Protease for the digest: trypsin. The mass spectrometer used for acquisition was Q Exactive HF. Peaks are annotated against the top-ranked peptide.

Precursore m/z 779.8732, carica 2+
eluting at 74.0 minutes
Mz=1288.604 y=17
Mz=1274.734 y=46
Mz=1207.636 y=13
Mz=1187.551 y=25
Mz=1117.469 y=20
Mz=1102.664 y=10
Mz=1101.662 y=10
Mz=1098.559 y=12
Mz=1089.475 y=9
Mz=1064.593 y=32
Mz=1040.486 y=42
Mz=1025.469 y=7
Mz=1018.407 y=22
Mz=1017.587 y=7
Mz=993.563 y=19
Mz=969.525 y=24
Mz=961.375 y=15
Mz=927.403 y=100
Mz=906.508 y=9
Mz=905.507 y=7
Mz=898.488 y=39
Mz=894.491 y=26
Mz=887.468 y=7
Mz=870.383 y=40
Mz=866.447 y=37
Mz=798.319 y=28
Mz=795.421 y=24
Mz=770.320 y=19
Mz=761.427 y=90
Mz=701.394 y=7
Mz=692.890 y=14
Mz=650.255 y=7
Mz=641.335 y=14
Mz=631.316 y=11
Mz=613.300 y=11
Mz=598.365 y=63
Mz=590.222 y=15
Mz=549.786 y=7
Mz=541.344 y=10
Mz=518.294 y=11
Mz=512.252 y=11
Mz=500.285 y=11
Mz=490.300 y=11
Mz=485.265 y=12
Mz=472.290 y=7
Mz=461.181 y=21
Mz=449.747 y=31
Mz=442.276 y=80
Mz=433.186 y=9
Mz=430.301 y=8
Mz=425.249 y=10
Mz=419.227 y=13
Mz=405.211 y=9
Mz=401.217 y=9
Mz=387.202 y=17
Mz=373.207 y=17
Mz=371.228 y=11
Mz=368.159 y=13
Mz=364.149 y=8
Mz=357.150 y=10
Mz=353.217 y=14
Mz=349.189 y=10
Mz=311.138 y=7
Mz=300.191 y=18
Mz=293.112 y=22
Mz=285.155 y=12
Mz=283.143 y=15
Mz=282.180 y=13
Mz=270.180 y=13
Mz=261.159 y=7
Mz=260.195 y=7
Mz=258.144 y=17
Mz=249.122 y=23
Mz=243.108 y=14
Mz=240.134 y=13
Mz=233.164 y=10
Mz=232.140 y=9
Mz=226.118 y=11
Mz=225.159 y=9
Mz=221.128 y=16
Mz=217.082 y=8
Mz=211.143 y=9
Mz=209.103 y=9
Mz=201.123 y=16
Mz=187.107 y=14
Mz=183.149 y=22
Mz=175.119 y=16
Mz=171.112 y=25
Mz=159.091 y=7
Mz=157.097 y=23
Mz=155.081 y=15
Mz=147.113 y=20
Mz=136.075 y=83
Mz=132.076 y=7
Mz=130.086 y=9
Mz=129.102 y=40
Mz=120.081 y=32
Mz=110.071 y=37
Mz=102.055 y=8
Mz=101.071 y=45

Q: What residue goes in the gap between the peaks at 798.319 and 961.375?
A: Gap of 163.056 observed, consistent with residue mass 163.063 for tyrosine (Y).

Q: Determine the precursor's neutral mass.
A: Mass (neutral) 1557.732 Da, computed as (m/z − 1.00728) × 2.

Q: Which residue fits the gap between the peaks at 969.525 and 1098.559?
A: Gap 129.034: glutamate (E), residue mass 129.043.

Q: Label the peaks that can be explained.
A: 175.119 [y1], 232.140 [y2], 442.276 [y4], 541.344 [y5], 598.365 [y6], 761.427 [y7], 898.488 [y8], 449.747 [y8^2], 969.525 [y9], 485.265 [y9^2], 1098.559 [y10], 549.786 [y10^2], 631.316 [y11^2], 461.181 [b3], 590.222 [b4], 798.319 [b6], 961.375 [b7], 1018.407 [b8], 1117.469 [b9], 425.249 [y4-NH3], 433.186 [a3], 770.320 [a6], 1089.475 [a9], 364.149 [int(YEA)], 101.071 [imm Q], 102.055 [imm E], 110.071 [imm H], 136.075 [imm Y], 159.091 [imm W]

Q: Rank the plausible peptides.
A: {"(pyro)-QWYEAHYGVPLGR": "99%"}
Likely interfering peptide: IGVTFIGPC(cam)TYAMK, 2+, precursor 779.39. Ions: 147.113 [y1], 171.112 [b2], 270.180 [b3], 349.189 [y3], 371.228 [b4], 512.252 [y4], 518.294 [b5], 613.300 [y5], 870.383 [y7], 927.403 [y8], 1040.486 [y9], 1187.551 [y10], 1288.604 [y11]